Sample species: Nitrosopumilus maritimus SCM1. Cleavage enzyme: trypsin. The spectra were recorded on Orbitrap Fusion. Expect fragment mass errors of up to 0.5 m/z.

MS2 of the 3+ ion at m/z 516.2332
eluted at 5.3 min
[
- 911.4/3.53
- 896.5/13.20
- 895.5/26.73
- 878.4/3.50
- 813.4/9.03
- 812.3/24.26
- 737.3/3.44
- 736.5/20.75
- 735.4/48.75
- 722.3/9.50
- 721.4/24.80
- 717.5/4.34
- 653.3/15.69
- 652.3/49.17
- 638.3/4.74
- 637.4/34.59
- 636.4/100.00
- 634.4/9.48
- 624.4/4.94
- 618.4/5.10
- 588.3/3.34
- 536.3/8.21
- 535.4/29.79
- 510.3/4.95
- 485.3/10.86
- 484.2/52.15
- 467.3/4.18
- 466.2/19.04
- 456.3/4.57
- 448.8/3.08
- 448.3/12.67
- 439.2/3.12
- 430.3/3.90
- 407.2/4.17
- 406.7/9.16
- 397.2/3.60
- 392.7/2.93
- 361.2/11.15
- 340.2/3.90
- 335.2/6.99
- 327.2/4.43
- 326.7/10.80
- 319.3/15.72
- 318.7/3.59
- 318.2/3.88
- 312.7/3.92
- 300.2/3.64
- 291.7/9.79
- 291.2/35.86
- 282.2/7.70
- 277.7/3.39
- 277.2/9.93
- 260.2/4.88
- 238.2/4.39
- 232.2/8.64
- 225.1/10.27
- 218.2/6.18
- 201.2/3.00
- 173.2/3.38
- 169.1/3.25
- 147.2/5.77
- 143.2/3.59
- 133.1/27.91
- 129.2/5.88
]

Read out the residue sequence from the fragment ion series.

A precursor at m/z 516.2332 with charge 3+ means a neutral mass of 1545.678 Da.

y ladder, starting at 19.018 for water plus a proton, read from the C-terminus:
y1 147.2: +128.2 = K/Q
y2 218.2: +71.0 = A
y3 319.3: +101.1 = T
y4 448.3: +129.0 = E
y5 535.4: +87.1 = S
y6 636.4: +101.0 = T
y7 735.4: +99.0 = V
y8 895.5: +160.1 = C(+57.02)
Interval from the last y ion to the full peptide (MH+): 651.2 = a gap (residues unknown)

Reading from the N-terminal end, the b series starts at a proton (1.007):
b2 225.1: +224.1 = perhaps H + S (order unknown)
b3 340.2: +115.1 = D
b4 397.2: +57.0 = G
b5 484.2: +87.0 = S
b7 652.3: +168.1 = perhaps A + P (order unknown)
b8 812.3: +160.0 = C(+57.02)
b9 911.4: +99.1 = V

These steps get as far as <gap 224.1>DGS<gap 168.1>C(cam)VTSETA(K/Q), leaving the gaps open.

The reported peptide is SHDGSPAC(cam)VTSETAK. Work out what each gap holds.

224.1: SH, 224.091 by calculation
168.1: PA, 168.090 by calculation
The whole peptide comes to 1545.673 Da, against 1545.678 measured.

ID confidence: 99%
What each peak is: 129.2 [y1-18] | 147.2 [y1] | 201.2 [y2-17] | 218.2 [y2] | 225.1 [b2] | 291.2 [b6^2] | 319.3 [y3] | 326.7 [b7^2] | 340.2 [b3] | 397.2 [b4] | 406.7 [b8^2] | 430.3 [y4-18] | 448.3 [y4] | 466.2 [b5-18] | 467.3 [b5-18 iso1] | 484.2 [b5] | 485.3 [b5 iso1] | 535.4 [y5] | 536.3 [y5 iso1] | 618.4 [y6-18] | 634.4 [b7-18] | 636.4 [y6] | 637.4 [y6 iso1] | 652.3 [b7] | 653.3 [b7 iso1] | 717.5 [y7-18] | 721.4 [y14-18^2] | 735.4 [y7] | 736.5 [y7 iso1] | 812.3 [b8] | 813.4 [b8 iso1] | 878.4 [y8-17] | 895.5 [y8] | 896.5 [y8 iso1] | 911.4 [b9]